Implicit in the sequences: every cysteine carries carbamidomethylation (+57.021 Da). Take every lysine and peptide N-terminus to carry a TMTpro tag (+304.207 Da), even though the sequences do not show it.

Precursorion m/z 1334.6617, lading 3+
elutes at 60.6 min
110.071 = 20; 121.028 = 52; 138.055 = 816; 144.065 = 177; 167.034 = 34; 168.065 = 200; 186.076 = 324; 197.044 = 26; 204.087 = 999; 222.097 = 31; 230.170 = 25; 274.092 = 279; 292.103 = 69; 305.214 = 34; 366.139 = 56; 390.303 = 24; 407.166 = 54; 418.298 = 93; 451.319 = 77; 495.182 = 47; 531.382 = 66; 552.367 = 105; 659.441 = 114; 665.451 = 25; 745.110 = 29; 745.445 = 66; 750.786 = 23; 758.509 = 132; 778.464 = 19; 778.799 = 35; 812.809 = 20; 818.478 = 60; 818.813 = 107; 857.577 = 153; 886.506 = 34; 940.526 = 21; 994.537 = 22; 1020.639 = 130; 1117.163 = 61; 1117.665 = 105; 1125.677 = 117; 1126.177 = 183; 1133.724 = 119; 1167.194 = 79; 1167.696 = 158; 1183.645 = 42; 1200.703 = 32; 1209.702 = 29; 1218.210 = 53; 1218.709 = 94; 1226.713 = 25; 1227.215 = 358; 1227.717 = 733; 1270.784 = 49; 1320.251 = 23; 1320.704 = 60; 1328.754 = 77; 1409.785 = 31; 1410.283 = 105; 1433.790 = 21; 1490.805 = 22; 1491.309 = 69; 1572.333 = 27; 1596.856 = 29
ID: LLQVVYLHSNN(+1751.62)ITK - 90%
Modified residues: an N-glycan of composition HexNAc4Hex4NeuAc1 on N11
Monoisotopic mass: 4000.9635 Da
Error: -0.1 ppm
Bonds covered: 11 of 13
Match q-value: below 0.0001
Species: Homo sapiens
Neutral mass: 4000.963 Da
Stretches of unproven order: S9-N11
Peak labels: immonium H at 110.071; HexNAc fragment oxonium at 138.055; HexNAc fragment oxonium at 144.065; HexNAc-2H2O oxonium at 168.065; HexNAc-H2O oxonium at 186.076; HexNAc oxonium at 204.087; NeuAc-H2O oxonium at 274.092; NeuAc oxonium at 292.103; intact tag at 305.214; HexHexNAc oxonium at 366.139; a1+ at 390.303; b1+ at 418.298; y1+ at 451.319; b2+ at 531.382; y2+ at 552.367; b3+ at 659.441; y3+ at 665.451; Y0+++ at 750.786; b4+ at 758.509; Y1+++ at 818.478; Y1+++ 13C at 818.813; b5+ at 857.577; b6+ at 1020.639; Y0++ at 1125.677; Y0++ 13C at 1126.177; b7+ at 1133.724; Y1++ at 1227.215; Y1++ 13C at 1227.717; b8+ at 1270.784; Y2++ at 1328.754; Y3++ at 1409.785; Y4++ at 1490.805; Y4++ 13C at 1491.309

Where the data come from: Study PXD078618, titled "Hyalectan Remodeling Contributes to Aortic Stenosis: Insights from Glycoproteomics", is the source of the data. The sample originates from Homo sapiens. Glycoproteomic profiling of human aortic valve leaflets to study extracellular matrix and proteoglycan (hyalectan) remodeling in calcific aortic valve disease. Control valves from transplant donors were compared with noncalcified and calcified regions of diseased valves, multiplexed by TMTpro labelling with a pooled reference channel. The sample: material: aortic valve leaflet; extract: guanidine HCl extract, glycopeptide enriched (HILIC-Z); multiplexed groups: control valve, noncalcified and calcified regions of diseased valve, pooled reference. Cleavage enzyme: trypsin. Instrument: Orbitrap Ascend; fragmentation: HCD.